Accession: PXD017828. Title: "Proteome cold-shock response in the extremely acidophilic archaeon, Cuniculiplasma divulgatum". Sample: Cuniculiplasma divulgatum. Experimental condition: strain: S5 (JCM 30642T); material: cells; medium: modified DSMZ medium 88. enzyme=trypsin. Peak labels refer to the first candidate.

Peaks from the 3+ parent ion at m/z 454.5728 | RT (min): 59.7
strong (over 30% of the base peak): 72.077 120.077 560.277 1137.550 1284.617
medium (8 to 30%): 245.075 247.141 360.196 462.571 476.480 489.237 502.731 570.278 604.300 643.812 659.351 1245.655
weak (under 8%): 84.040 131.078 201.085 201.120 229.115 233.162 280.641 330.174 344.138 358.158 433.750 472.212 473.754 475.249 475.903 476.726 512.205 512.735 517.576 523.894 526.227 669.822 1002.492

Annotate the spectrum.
[(360.20, "y3"), (489.24, "y4"), (560.28, "y5"), (280.64, "y5(2+)"), (659.35, "y6"), (330.17, "y6(2+)"), (1002.49, "y9"), (247.14, "b2"), (475.25, "b4"), (604.30, "b5"), (472.21, "y4-NH3"), (358.16, "int(LDE)"), (120.08, "imm F")]

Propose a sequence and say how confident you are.
  VFLDEVVAEANR (99%)

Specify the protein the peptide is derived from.
Nucleoid DNA-binding protein (CPM_1683, A0A1N5W8E4), residues 28 to 39.

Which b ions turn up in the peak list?
b2, b4 and b5.

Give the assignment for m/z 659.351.
mz=659.351; ion=y6; description=the last 6 residues (VAEANR), charge 1+